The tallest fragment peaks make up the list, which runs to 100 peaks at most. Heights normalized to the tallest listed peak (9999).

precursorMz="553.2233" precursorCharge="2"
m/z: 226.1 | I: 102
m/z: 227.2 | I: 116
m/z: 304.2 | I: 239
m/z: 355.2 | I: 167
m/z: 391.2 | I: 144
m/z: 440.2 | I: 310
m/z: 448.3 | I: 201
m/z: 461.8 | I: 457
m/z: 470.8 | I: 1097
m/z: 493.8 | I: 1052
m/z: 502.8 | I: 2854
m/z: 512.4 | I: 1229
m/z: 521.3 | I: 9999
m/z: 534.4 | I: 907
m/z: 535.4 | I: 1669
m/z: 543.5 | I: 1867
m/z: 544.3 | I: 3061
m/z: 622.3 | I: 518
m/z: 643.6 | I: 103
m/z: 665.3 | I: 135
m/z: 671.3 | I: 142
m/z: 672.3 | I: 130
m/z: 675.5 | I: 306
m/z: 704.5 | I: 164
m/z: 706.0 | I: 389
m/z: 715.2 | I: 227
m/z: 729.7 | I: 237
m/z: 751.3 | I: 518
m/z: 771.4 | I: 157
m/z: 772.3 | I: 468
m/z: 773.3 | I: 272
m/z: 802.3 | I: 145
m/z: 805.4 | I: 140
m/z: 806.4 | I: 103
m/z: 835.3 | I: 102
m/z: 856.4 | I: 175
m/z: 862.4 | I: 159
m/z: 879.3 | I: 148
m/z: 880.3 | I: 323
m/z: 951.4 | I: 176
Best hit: M[Oxidation]EGHEAMER
Chance of being right: 0.90
Modified residues: oxidation on M1
Monoisotopic mass: 1104.4328 Da
Error: -0.7 ppm
Bond coverage: 2 of 8
Protein match: Transcriptional repressor p66-beta (GATAD2B, Q8WXI9)
Organism: Homo sapiens
Peak annotations: y2 at 304.2, y8-18^2+ or b4 at 470.8, prec-18^2+ at 544.3, y6 at 772.3, y6 iso1 at 773.3

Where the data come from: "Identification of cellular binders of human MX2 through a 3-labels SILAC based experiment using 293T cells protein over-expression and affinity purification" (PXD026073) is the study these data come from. The sample was obtained from Homo sapiens. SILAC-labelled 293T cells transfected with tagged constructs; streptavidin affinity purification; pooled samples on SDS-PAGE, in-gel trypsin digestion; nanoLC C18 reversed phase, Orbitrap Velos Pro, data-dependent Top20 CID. Conditions of this sample: strain: 293T; material: cell lysate; extract: streptavidin affinity purification. Proteolysis: trypsin. Data acquired on LTQ Orbitrap Velos. Fragment m/z values are accurate only to about 0.5.